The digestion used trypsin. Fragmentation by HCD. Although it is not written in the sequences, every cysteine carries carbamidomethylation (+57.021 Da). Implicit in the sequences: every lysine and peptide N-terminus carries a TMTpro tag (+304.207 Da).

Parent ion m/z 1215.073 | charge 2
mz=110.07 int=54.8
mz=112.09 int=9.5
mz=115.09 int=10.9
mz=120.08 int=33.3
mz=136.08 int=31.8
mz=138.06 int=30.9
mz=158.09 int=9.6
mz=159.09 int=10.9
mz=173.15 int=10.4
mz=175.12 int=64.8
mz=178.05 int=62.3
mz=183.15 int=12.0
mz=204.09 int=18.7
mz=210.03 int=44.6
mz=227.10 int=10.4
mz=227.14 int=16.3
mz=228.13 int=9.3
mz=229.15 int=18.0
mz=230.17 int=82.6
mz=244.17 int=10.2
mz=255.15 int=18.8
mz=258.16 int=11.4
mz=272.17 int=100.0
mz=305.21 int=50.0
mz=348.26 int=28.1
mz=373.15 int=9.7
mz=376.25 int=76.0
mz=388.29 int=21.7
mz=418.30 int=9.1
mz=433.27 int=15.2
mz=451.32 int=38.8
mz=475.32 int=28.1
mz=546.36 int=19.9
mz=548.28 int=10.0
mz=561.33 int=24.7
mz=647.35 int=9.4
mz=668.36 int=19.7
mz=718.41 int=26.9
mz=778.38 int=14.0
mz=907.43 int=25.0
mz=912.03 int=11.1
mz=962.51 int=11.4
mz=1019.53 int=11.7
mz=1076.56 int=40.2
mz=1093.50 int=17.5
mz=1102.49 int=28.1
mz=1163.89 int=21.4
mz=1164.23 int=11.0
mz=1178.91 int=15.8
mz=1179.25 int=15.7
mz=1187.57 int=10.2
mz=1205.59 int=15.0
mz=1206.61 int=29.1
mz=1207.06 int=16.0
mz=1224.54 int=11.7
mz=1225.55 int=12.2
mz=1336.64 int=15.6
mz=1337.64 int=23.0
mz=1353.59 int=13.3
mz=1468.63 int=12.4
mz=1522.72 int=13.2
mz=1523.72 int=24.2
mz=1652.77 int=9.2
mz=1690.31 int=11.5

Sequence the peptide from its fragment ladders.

The precursor has m/z 1215.073 and charge 2+, which gives a neutral mass of 2428.131 Da.

y series from the C-terminal end, starting value H2O + H+ (19.018):
y1 175.12: +156.10 = R
y2 272.17: +97.05 = P
y4 548.28: +276.11 = perhaps E + F (order unknown)
y5 647.35: +99.07 = V
y? 962.51: +315.16 = a stretch that the mass alone does not identify
y? 1019.53: +57.02 = G
y? 1076.56: +57.03 = G
y? 1205.59: +129.03 = E
y? 1336.64: +131.05 = M
y? 1522.72: +186.08 = W
Remainder from the last y ion to MH+: 906.42 = a stretch that the mass alone does not identify

b ladder from the N-terminus, baseline proton = 1.007:
b1 376.25: +375.24 = A with the terminal +304.21
b2 433.27: +57.02 = G
b3 561.33: +128.06 = Q
b5 778.38: +217.05 = perhaps C(+57.02) + G (order unknown)
b6 907.43: +129.05 = E
b7 1093.50: +186.07 = W
b8 1224.54: +131.04 = M
b9 1353.59: +129.05 = E

From these steps alone: AGQ[217.05]EWMEGG[315.16]V[276.11]PR.

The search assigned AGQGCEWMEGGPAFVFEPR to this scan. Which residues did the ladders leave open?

GC[Carbamidomethyl] weighs 217.052, for the gap of 217.05.
PAF weighs 315.158, for the gap of 315.16.
FE weighs 276.111, for the gap of 276.11.
The peptide's calculated mass is 2428.126 Da.

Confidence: very strong, 99%
Peaks accounted for: 272.17 y2 | 376.25 b1 | 175.12 y1 | 305.21 whole tag | 1076.56 y10 | 120.08 Imm-F | 348.26 a1 | 907.43 b6 | 561.33 b3 | 1523.72 y13+i | 1337.64 y12+i | 255.15 y2-NH3 | 1093.50 b7 | 1336.64 y12 | 433.27 b2 | 1205.59 y11 | 778.38 b5 | 1353.59 b9 | 1522.72 y13 | 1225.55 b8+i | 1019.53 y9 | 1224.54 b8 | 962.51 y8 | 159.09 Imm-W | 1187.57 y11-H2O | 548.28 y4 | 158.09 y1-NH3 | 112.09 Imm-R-NH3 | 647.35 y5